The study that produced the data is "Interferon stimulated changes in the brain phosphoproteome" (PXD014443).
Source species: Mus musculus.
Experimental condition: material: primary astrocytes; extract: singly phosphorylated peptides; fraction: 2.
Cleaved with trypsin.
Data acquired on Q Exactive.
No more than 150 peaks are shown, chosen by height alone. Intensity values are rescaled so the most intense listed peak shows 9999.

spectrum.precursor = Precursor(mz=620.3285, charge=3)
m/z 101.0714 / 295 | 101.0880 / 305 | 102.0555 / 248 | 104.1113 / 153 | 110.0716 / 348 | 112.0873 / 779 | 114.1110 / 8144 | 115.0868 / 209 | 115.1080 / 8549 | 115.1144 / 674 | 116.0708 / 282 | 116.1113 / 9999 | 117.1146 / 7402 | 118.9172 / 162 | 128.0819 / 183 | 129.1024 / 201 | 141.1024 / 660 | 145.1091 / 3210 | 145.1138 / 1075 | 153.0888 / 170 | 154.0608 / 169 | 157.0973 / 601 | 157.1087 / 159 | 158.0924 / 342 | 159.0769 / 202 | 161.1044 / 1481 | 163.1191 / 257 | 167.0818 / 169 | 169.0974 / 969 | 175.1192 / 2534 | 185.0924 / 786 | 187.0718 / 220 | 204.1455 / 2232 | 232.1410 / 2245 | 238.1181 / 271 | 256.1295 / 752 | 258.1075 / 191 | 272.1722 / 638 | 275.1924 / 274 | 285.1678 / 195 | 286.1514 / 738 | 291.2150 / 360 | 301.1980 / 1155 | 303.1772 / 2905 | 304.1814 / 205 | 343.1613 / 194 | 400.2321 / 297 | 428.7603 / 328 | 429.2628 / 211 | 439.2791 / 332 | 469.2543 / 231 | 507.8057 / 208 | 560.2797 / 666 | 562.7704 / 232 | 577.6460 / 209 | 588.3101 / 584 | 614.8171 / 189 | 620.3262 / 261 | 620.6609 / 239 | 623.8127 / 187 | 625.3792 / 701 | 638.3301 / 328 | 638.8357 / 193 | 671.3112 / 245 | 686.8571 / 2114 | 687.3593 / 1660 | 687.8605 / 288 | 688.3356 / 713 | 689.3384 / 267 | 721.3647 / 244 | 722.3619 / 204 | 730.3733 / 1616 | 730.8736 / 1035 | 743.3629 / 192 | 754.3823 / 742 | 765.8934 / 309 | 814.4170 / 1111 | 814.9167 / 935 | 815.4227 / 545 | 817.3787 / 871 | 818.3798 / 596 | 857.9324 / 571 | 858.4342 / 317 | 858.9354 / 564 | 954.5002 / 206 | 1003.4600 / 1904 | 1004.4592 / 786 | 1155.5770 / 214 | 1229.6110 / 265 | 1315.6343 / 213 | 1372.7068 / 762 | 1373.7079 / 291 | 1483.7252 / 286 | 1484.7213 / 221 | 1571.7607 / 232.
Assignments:
175.1192,y1
303.1772,y2
560.2797,y5
688.3356,y6
817.3787,y7
1003.4600,y8
638.3301,y9 2+
1372.7068,y10
686.8571,y10 2+
730.3733,y11 2+
765.8934,y12 2+
814.4170,y13 2+
232.1410,b1
400.2321,b3
428.7603,b6 2+
157.1087,y1-H2O
158.0924,y1-NH3
285.1678,y2-H2O
286.1514,y2-NH3
671.3112,y6-NH3
721.3647,y11-H2O 2+
469.2543,b4-H2O
204.1455,a1
301.1980,a2
620.3262,precursor 3+
141.1024,int(PA-CO)
157.0973,int(SP-CO)
159.0769,int(AS)
167.0818,int(SP-H2O)
169.0974,int(PA)
185.0924,int(SP)
187.0718,int(GE)
238.1181,int(PAS-H2O)
256.1295,int(PAS)
258.1075,int(EQ)
625.3792,int(PASPK[+144.1021])
101.0714,Q immonium
102.0555,E immonium
112.0873,R-NH3 immonium
145.1091,tag ion
114.1110,tag reporter
115.1080,tag reporter
115.1144,tag reporter
116.1113,tag reporter
117.1146,tag reporter
304.1814,y2 M+1
429.2628,b6 2+ M+1
620.6609,precursor 3+ M+1
638.8357,y9 2+ M+1
687.3593,y10 2+ M+1
687.8605,y10 2+ M+2
689.3384,y6 M+1
730.8736,y11 2+ M+1
814.9167,y13 2+ M+1
815.4227,y13 2+ M+2
818.3798,y7 M+1
1004.4592,y8 M+1
1373.7079,y10 M+1
What it could be:
1. [+144.1021]-SPASPK[+144.1021]WEQAGEQR, probability 99%
Elemental formula: C75[13C]6H127N23[15N]2O25; Theoretical neutral mass: 1857.9577 Da; Mass error: +3.2 ppm; Share of listed intensity explained: 86%; Cleavages seen: 11 of 13; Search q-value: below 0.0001; Source protein: Nestin (Nes, Q6P5H2); Protein positions: 1562-1575; Order not fixed by the main ion series: A10-E12